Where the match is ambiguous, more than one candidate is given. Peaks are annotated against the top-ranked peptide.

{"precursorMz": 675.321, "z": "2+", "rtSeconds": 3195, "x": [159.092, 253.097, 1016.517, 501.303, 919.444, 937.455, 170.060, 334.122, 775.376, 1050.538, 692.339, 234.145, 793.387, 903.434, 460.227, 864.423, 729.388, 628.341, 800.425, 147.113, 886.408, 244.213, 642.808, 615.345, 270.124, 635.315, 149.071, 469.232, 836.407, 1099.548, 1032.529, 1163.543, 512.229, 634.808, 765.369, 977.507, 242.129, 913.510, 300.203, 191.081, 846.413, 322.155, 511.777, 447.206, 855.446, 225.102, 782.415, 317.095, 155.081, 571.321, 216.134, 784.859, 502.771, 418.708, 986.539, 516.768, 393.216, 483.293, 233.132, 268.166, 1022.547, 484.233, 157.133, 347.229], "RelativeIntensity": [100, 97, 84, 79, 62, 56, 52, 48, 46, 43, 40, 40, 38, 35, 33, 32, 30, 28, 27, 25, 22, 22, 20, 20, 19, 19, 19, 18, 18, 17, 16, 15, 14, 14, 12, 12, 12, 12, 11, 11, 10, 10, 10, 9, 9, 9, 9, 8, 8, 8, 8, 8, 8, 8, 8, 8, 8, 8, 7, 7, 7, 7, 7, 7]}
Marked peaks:
147.11,y1
159.09,imm. W
216.13,y2-H2O
234.15,y2
268.17,int. PGL
270.12,b2-CH4SO
334.12,b2
347.23,y3
447.21,b3
483.29,y5-H2O
501.30,y5
615.35,y6
775.38,y7
886.41,y8-NH3
903.43,y8
1016.52,y9
1099.55,y10-CH4SO
Peptide call: WM[+15.9949]LQC[+57.0215]NPGLSK
Assignment confidence: 0.99
Modified residues: oxidation on M2 and carbamidomethylation on C5 | Calculated mass: 1348.6268 Da | Backbone bonds with an ion: 8 of 10 | Observed mass: 1348.627 Da

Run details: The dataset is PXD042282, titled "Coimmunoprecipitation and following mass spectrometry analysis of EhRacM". Species: Entamoeba histolytica HM-1:IMSS. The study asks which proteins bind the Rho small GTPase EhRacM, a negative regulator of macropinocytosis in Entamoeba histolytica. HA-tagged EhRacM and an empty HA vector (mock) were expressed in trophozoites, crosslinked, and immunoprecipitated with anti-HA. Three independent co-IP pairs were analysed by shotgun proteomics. Sample details: strain: HM-1:IMSS; material: trophozoites; genotype: empty vector (pEhEx-HA mock); treatment: DSP crosslinking; medium: BIS medium; extract: anti-HA co-immunoprecipitation eluate. Cleavage enzyme: trypsin. Data were collected on Orbitrap Fusion Lumos.